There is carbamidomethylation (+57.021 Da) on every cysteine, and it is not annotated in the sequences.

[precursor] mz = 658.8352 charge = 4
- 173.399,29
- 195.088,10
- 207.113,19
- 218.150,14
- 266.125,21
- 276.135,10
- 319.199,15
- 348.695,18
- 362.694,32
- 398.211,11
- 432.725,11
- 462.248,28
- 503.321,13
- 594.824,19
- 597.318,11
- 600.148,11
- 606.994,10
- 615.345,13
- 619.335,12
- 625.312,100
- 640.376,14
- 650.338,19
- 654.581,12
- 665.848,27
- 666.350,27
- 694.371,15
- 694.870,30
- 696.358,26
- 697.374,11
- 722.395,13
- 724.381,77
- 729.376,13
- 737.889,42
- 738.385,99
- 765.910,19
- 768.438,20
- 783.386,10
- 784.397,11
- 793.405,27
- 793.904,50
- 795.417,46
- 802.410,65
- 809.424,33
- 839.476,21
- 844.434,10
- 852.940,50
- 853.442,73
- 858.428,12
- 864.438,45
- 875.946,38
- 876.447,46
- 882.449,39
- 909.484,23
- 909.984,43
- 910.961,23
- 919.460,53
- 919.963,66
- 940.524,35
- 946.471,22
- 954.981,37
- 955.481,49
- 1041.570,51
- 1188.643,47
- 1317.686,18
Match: GHAPVYVASFQ[Deamidated]SAQFTTAQHALTAK
Confidence: moderate, 65%
Lower-ranked matches: GHAPVYVASFQSAQ[Deamidated]FTTAQHALTAK (very low, 30%)
From protein: non-specific serine/threonine protein kinase (spk1, A0A0D8FWM5)
Measured neutral mass: 2631.312 Da
Assigned peaks for the leading candidate: 625.312 b6, 724.381 b7, 919.963 y17++ iso1, 802.410 y15++, 919.460 y17++, 1041.570 y10, 793.904 y15-NH3++, 955.481 y18++ iso1, 1188.643 y11, 876.447 y16++ iso1, 795.417 b8, 864.438 b9-H2O, 737.889 y14++, 882.449 b9, 875.946 y16++, 954.981 y18++, 940.524 y9, 362.694 b7++, 462.248 b5, 793.405 y15-H2O++, 946.471 y18-NH3++, 266.125 b3, 839.476 y8, 768.438 y7, 650.338 y12-NH3++, 594.824 y11++, 694.371 y13++, 319.199 y3, 218.150 y2, 640.376 y6, 729.376 y14-NH3++, 503.321 y5, 654.581 prec-NH3++++, 432.725 b9-H2O++, 597.318 a6, 398.211 b8++, 276.135 int. QF, 195.088 b2

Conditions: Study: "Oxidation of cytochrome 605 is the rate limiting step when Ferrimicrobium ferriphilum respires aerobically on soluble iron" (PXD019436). Source species: Ferrimicrobium acidiphilum DSM 19497. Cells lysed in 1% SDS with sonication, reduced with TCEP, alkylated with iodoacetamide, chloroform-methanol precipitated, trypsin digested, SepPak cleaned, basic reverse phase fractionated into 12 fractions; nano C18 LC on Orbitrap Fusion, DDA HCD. Experimental condition: run type: fraction series; strain: DSM 19497; material: cells; fraction: basic reverse phase fraction 03. The proteins had been digested by trypsin. The mass spectrometer used was Orbitrap Fusion, with HCD as the fragmentation method.